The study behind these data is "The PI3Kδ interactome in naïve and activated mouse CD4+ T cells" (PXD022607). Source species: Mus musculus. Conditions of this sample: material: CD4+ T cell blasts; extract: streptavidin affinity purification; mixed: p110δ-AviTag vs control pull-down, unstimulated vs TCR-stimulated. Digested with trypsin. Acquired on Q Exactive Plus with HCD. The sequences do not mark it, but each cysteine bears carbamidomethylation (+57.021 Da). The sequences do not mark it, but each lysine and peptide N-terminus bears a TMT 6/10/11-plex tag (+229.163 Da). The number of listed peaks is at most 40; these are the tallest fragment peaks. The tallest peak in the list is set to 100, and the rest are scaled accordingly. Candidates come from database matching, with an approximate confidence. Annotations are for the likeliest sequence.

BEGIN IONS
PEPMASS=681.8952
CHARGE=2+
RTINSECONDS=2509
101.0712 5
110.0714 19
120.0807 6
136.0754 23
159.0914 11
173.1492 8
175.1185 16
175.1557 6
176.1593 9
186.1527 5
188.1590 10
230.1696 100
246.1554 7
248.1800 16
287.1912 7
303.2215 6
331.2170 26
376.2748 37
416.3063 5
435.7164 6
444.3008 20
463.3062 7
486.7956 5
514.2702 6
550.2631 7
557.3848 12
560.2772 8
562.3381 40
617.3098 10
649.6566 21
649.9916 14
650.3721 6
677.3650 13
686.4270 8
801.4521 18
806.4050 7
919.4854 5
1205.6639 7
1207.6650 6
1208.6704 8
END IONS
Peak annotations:
230.1696 → whole tag
303.2215 → a1
331.2170 → b1
376.2748 → y1
416.3063 → a2
444.3008 → b2
557.3848 → b3
562.3381 → y3
677.3650 → y4
686.4270 → b4
801.4521 → b5
806.4050 → y5
919.4854 → y6
Best candidate: TLIEN[Deamidated]GEK
P(correct): 99%
PTMs: deamidation on N5
Formula: C54[13C]8H105N11[15N]2O20
Bonds covered: 6 of 7
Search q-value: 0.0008